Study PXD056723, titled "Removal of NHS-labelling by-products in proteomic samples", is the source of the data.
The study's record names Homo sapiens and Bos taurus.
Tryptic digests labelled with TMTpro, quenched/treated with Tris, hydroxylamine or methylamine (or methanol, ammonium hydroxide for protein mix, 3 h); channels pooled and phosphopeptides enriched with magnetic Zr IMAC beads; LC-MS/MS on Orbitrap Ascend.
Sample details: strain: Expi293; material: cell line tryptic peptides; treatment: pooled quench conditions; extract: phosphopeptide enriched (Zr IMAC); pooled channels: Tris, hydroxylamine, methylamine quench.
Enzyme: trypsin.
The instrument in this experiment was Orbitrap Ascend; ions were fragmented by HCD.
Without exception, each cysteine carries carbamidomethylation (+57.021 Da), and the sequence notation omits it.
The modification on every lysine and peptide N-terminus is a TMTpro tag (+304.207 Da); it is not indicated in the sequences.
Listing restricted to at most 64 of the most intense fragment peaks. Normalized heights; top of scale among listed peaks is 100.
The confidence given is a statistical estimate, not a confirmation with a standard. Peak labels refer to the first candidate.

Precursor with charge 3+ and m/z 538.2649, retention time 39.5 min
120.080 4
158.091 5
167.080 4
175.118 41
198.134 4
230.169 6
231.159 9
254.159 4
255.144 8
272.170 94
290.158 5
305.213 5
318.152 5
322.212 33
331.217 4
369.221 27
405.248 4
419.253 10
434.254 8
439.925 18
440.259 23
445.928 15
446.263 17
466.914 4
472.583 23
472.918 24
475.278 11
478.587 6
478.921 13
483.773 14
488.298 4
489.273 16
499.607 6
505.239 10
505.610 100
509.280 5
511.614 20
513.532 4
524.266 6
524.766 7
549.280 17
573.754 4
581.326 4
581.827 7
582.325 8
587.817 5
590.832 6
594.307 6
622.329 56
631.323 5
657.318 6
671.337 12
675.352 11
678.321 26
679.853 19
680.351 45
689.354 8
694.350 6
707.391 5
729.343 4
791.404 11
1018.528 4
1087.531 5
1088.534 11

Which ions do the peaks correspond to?
175.118: y(1); 272.170: y(2); 434.254: b(1); 549.280: b(2); 678.321: b(3); 791.404: b(4); 1018.528: b(6); 587.817: b(7)++; 158.091: y(1)-NH3; 254.159: y(2)-H2O; 255.144: y(2)-NH3; 419.253: y(7)-H3PO4++; 483.773: y(8)-H3PO4++; 622.329: b(8)-H3PO4++; 505.610: precursor-H3PO4+++; 305.213: intact tag

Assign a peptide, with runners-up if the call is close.
EDEILNRS[+79.9663]PR (99%)

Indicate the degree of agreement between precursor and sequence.
Error in ppm: -13.2 (calculated m/z 538.2720).